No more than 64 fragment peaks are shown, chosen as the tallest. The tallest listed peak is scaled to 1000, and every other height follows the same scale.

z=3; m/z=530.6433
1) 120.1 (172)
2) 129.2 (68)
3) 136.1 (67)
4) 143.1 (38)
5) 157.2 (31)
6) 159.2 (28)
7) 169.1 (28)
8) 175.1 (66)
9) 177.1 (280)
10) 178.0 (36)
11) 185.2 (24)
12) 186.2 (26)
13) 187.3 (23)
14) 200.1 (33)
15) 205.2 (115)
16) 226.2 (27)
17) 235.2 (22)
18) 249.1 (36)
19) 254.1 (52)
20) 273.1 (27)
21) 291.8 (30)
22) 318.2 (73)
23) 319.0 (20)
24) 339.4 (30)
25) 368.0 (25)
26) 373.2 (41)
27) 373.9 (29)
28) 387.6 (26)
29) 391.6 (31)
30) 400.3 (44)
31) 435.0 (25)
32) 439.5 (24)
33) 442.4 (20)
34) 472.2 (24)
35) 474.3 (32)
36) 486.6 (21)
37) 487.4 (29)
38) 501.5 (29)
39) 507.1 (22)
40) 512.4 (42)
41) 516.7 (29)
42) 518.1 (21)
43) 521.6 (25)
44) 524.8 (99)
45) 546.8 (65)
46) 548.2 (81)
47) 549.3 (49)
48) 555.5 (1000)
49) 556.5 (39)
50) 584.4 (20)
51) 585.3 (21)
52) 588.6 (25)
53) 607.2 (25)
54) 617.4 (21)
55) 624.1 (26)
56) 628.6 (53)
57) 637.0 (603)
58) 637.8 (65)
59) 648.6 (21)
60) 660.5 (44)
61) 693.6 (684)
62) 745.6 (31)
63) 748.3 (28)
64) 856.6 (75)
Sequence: GFLYPRPVSVSLVR (firm)
Modifications: none
Formula: C75H120N20O18
Error: -0.6 ppm
Cleavages seen: 7 of 13
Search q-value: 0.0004
Order not fixed by the main ion series: G1-F2, P5-R6, P7-V8, S9-V10, S11-V13
Labelled peaks: 120.1 is F immonium; 136.1 is Y immonium; 175.1 is y1; 177.1 is a2; 205.2 is b2; 318.2 is b3; 474.3 is y4; 524.8 is prec-H2O^3; 555.5 is y10^2; 637.0 is y11^2; 660.5 is y6; 693.6 is y12^2; 856.6 is y8

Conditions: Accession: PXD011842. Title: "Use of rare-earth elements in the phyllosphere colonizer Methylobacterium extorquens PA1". The sample was sourced from Methylorubrum extorquens PA1. Sample details: strain: PA1; material: bacterial cells. The proteins had been digested by trypsin. Run on Orbitrap Fusion, fragmented with HCD. The fragment scans are low resolution (about ±0.5 m/z).